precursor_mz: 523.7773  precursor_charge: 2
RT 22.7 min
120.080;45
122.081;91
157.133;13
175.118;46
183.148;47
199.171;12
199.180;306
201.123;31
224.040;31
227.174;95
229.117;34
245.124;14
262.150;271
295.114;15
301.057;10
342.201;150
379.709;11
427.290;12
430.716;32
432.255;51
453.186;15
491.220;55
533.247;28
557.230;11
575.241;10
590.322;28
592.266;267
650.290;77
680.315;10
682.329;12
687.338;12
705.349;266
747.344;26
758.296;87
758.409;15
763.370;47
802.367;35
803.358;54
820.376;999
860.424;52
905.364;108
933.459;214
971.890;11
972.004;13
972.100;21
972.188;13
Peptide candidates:
* ILDLTNDSR [0.99]
Mods: none
Chemical formula: C43H75N13O17
Monoisotopic mass: 1045.5404 Da
Cleavages seen: 7 of 8
Peaks accounted for: 175.118 = y(1); 262.150 = y(2); 491.220 = y(4); 592.266 = y(5); 705.349 = y(6); 820.376 = y(7); 933.459 = y(8); 227.174 = b(2); 342.201 = b(3); 245.124 = y(2)-NH3; 575.241 = y(5)-NH3; 687.338 = y(6)-H2O; 802.367 = y(7)-H2O; 199.180 = a(2); 201.123 = internal-LD-CO; 229.117 = internal-LD

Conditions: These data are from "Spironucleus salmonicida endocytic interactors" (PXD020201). Sampled organism(s): Spironucleus salmonicida. Experimental condition: extract: native anti-HA co-immunoprecipitation eluate. Proteins were cut into peptides with trypsin. The instrument used was Orbitrap Fusion Lumos.